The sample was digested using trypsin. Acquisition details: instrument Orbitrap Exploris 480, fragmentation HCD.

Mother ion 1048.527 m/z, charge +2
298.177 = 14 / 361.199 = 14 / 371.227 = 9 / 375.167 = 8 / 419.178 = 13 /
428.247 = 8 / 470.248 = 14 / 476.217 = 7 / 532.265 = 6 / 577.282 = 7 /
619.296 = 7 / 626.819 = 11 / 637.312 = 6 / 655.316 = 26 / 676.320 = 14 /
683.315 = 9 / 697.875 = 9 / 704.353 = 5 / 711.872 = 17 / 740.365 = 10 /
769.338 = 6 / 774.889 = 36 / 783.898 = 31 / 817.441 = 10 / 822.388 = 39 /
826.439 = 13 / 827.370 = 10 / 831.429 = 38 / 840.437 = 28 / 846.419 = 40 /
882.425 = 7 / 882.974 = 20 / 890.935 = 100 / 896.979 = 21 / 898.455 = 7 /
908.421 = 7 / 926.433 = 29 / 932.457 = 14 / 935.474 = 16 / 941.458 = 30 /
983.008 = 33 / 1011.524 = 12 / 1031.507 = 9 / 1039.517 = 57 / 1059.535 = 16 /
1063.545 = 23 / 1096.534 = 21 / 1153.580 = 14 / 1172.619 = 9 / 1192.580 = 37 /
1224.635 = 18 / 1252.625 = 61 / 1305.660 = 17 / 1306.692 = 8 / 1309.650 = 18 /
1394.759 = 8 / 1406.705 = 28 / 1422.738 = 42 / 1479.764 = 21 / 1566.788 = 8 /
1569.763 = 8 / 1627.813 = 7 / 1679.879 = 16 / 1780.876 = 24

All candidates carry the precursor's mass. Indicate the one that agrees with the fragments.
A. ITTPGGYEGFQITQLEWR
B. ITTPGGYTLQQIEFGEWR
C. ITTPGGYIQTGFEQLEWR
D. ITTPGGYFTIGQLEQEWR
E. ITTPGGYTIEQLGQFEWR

Option: E; peptide: ITTPGGYTIEQLGQFEWR.

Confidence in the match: 99%
Peak labels:
y_2 361.199
y_4 637.312
y_6 822.388
y_7 935.474
y_8 1063.545
y_9 1192.580
y_10 1305.660
y_11 1406.705
y_12 1569.763
y_15 1780.876
y_15 2+ 890.935
y_16 2+ 941.458
y_4-H2O 619.296
y_15-NH3 2+ 882.425
y_16-H2O 2+ 932.457
b_3-H2O 298.177
prec-H2O 2+ 1039.517
int PGGY 375.167
int PGGYT 476.217